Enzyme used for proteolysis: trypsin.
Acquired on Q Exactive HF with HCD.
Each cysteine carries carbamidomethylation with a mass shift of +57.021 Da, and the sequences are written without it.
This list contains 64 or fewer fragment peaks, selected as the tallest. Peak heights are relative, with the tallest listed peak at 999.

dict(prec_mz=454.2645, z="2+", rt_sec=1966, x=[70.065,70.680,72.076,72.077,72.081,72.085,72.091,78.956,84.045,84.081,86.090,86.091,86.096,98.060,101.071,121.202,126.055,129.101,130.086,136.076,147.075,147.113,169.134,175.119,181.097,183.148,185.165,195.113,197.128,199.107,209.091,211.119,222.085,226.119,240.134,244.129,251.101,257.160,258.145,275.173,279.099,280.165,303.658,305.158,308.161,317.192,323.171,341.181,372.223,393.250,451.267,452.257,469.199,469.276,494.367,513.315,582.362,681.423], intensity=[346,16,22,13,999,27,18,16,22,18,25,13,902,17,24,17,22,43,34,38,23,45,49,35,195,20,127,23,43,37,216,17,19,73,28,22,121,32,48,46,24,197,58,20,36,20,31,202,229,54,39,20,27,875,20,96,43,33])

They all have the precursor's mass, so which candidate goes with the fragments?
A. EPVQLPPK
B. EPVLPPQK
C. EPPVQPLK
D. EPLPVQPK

EPVLPPQK, option B. The b and y ion matches total 3 for A, 6 for B, 2 for C and 3 for D.

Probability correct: 99%
Marked peaks:
70.065,Imm-P
72.081,Imm-V
84.045,Imm-E-18
84.081,Imm-K-17
86.096,Imm-L/I
101.071,Imm-Q
129.101,y(1)-18
130.086,y(1)-17
147.113,y(1)
169.134,PV-28 internal
195.113,PP internal
197.128,PV internal
199.107,a(2)
209.091,b(2)-18
226.119,PQ internal
257.160,y(2)-18
258.145,y(2)-17
275.173,y(2)
308.161,b(3)-18
323.171,PPQ internal
372.223,y(3)
451.267,y(4)-18
469.276,y(4)
582.362,y(5)
681.423,y(6)